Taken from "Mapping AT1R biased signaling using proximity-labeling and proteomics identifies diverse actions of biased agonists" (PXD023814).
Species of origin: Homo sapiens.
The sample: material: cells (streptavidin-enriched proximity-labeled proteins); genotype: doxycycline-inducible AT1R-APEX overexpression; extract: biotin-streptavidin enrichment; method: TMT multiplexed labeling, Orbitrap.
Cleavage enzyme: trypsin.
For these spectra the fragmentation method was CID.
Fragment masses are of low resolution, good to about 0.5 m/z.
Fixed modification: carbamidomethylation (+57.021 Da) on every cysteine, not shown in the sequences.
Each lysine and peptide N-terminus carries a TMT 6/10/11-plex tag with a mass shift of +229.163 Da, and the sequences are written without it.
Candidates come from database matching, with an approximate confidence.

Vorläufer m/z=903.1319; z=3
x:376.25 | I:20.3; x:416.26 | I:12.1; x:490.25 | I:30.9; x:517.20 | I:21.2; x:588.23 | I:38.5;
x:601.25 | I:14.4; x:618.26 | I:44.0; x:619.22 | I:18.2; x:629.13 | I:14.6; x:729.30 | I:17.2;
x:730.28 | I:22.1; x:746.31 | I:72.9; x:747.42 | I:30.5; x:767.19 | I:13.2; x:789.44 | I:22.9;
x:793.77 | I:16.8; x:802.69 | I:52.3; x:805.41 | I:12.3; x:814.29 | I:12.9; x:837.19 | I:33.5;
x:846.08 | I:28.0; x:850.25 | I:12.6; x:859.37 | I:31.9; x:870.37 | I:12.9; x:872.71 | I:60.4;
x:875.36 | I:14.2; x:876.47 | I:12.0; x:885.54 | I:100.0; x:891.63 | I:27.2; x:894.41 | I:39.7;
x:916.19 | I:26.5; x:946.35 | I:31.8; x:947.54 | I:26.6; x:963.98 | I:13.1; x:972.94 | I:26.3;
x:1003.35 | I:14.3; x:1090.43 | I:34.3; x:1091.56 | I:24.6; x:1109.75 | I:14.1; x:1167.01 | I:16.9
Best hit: TANLTGTDSPETDASASLQQNK
How sure: very high
Molecular formula: C106[13C]8H189N29[15N]2O44
Calculated mass: 2706.3714 Da
Source protein: Partitioning defective 3 homolog B (PARD3B, Q8TEW8)
Location: 330-351
Protein's organism: Homo sapiens
Stretches of unproven order: T1-L4, G6-D8, P10-D13
Explained peaks: y1 at 376.25; y2 at 490.25; y9++ at 588.23; y3-NH3 or a4 at 601.25; y3 at 618.26; y3 M+1 at 619.22; b4 at 629.13; y4-NH3 at 729.30; b5 at 730.28; y4 at 746.31; y4 M+1 at 747.42; b13++ at 767.19; b14++ at 802.69; b15++ at 846.08; y5 at 859.37; b7-H2O at 870.37; y6 at 946.35; b8 at 1003.35; b9 at 1090.43; b9 M+1 at 1091.56; b20++ at 1109.75; b21++ at 1167.01